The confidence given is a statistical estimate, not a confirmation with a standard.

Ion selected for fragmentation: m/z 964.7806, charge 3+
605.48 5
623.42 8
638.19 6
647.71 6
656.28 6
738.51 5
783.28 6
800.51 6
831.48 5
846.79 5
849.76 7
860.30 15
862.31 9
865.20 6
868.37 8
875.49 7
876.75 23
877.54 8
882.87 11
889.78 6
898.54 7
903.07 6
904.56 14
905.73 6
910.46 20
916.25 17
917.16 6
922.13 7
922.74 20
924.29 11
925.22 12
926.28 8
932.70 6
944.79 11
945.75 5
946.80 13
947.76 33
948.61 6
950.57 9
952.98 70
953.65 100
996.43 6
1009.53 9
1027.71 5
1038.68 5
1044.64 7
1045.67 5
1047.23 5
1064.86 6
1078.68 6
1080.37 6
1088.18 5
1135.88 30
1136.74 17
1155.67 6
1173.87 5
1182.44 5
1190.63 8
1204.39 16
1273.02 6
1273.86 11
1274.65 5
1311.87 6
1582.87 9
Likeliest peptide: NWVERNSYSC[+57.0215]SVVHEGLHN[+0.9840]HHTTK
Confidence: very likely, 90%
Modifications: carbamidomethylation on C10 and deamidation on N19
Formula: C123H182N40O40S
Theoretical neutral mass: 2891.3158 Da
Observed mass: 2891.320 Da
Order not fixed by the main ion series: N1-Y8, S9-H14, H21-K24
Annotated peaks: b_16++ 952.98 | b_19++ 1135.88 | y_16++ 922.74 | b_23+++ or b_15-NH3++ 916.25 | b_20++ 1204.39 | b_14++ 860.30 | b_15++ 924.29 | b_17++ 1009.53 | y_5 623.42 | b_7-H2O 868.37 | y_7 875.49 | y_6 738.51

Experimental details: The specimen is from Chlamydomonas reinhardtii. Recorded for this sample: material: cells; extract: anti-FLAG co-immunoprecipitate, gel band, in-gel trypsin digest. The enzyme used for digestion was trypsin. MS/MS on LTQ Orbitrap, fragmentation by CID. Expect fragment mass errors of up to 0.5 m/z.